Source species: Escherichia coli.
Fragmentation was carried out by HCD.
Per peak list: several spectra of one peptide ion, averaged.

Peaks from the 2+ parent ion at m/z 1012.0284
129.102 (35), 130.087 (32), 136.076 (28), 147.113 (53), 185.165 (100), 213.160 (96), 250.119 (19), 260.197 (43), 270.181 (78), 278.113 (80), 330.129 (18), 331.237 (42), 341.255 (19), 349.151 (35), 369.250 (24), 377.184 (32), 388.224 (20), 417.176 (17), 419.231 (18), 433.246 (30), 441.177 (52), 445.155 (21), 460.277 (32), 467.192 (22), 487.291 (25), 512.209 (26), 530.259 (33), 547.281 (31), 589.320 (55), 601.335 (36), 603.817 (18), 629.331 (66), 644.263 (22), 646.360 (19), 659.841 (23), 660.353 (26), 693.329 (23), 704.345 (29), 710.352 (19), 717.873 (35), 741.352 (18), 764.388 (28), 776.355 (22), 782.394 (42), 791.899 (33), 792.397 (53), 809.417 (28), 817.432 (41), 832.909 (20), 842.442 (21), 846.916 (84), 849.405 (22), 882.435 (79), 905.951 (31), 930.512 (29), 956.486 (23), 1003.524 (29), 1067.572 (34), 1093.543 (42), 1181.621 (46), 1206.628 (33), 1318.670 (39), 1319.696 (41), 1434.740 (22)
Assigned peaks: 147.113 -> y1 | 260.197 -> y2 | 331.237 -> y3 | 460.277 -> y4 | 589.320 -> y5 | 704.345 -> y6 | 817.432 -> y7 | 930.512 -> y8 | 1067.572 -> y9 | 1181.621 -> y10 | 1318.670 -> y11 | 659.841 -> y11²⁺ | 791.899 -> y13²⁺ | 849.405 -> y14²⁺ | 905.951 -> y15²⁺ | 213.160 -> b2 | 842.442 -> b7 | 956.486 -> b8 | 1093.543 -> b9 | 547.281 -> b9²⁺ | 1206.628 -> b10 | 603.817 -> b10²⁺ | 660.353 -> b11²⁺ | 1434.740 -> b12 | 717.873 -> b12²⁺ | 782.394 -> b13²⁺ | 846.916 -> b14²⁺ | 882.435 -> b15²⁺ | 129.102 -> y1-H2O | 130.087 -> y1-NH3 | 185.165 -> a2 | 1003.524 -> prec-NH3²⁺ | 330.129 -> EEA internal | 445.155 -> DEEA internal | 136.076 -> immonium Y | 792.397 -> y13²⁺ isotope
Interpretation: VIIDTYHNHILDEEAIK (prob. 99%)
Modifications: none | Backbone bonds with an ion: 14 of 16